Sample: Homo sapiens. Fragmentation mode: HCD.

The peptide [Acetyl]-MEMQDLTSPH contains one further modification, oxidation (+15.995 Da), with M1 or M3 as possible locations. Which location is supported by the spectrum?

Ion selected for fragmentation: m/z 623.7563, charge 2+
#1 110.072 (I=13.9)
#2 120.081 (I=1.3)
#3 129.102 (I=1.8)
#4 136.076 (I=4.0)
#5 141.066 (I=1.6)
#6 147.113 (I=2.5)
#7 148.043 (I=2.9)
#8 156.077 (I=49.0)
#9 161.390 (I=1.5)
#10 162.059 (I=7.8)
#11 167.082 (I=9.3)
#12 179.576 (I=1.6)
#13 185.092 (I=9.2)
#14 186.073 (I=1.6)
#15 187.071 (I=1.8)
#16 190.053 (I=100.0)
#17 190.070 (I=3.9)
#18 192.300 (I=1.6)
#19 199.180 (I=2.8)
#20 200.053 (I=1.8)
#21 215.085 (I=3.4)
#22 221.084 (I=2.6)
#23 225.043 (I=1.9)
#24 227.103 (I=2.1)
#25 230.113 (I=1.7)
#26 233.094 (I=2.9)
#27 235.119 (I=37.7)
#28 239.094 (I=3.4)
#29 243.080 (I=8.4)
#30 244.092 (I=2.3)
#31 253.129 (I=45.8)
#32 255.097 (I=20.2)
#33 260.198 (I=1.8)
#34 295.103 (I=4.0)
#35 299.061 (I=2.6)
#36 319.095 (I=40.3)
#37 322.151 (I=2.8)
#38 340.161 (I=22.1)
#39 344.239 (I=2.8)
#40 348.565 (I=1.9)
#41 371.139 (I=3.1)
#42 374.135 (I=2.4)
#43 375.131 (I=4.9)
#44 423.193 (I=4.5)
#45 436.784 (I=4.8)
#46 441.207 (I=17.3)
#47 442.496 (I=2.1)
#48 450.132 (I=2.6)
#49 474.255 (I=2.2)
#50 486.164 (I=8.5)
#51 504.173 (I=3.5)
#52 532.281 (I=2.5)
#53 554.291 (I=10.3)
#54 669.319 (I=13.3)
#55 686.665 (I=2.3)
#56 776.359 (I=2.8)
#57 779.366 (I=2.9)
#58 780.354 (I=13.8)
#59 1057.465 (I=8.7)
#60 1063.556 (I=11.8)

The modification is on M1: [Acetyl]-M[Oxidation]EMQDLTSPH. The ions b1 at 190.053, b2 at 319.095 and y9 at 1057.465 fit M1 and not M3.

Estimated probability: 99%
Peak labels:
110.072,immonium H
156.077,y1
162.059,a1
167.082,int(SP-H2O)
185.092,int(SP)
190.053,b1
235.119,y2-H2O
244.092,int(QD)
253.129,y2
255.097,b2-CH4SO
319.095,b2
322.151,y3-H2O
340.161,y3
375.131,int(MQD)
441.207,y4
450.132,b3
504.173,int(EMQD)
554.291,y5
669.319,y6
779.366,y7-H2O
780.354,y7-NH3
1057.465,y9